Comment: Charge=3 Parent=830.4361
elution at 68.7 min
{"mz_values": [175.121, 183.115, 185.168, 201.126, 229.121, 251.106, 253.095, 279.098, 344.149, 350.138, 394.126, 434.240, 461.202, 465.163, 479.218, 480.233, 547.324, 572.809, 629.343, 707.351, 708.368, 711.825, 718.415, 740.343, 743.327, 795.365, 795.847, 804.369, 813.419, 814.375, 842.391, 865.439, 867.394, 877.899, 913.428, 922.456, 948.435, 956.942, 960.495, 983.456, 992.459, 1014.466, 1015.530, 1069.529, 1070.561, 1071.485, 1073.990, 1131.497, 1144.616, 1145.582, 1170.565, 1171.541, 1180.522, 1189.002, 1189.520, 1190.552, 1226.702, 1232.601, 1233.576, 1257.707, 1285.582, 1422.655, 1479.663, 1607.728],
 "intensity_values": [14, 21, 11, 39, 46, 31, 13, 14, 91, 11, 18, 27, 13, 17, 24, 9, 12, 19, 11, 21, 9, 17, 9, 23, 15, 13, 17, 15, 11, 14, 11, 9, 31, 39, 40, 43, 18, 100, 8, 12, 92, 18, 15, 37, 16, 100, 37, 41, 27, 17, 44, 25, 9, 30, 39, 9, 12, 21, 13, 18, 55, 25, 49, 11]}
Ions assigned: b_11++ (572.809); b_12++ (629.343); y_8 (865.439); y_9 (922.456); y_10 (1069.529); b_11 (1144.616); y_11 (1232.601); b_12 (1257.707)
Best candidate: GPLLHISPAEELYFGSTESGEKK
ID confidence: good, 90%
Competing matches: nothing close
Molecular formula: C112H173N27O37 | Explained intensity: 11% | Bond coverage: 5 of 22 | Precursor neutral mass: 2488.286 Da | Order not shown by the fragments: G1-E11, S16-K23
Further peaks fit a co-eluting peptide: LDDYASAFQGHDVGFC[+57.0215]C[+57.0215]LGTTR/3 at m/z 830.71, with y_1 (175.121); b_2 (229.121); b_3 (344.149); y_4 (434.240); y_5 (547.324); y_7 (867.394); y_8 (1014.466); y_9 (1071.485); y_11 (1285.582); y_13 (1479.663); y_14 (1607.728)

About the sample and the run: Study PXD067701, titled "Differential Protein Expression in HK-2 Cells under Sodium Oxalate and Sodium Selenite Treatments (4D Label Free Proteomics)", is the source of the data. The sample originates from Homo sapiens. Conditions of this sample: strain: HK-2; material: cells. Enzymatic digestion was performed using trypsin. Instrument: Q Exactive, HCD.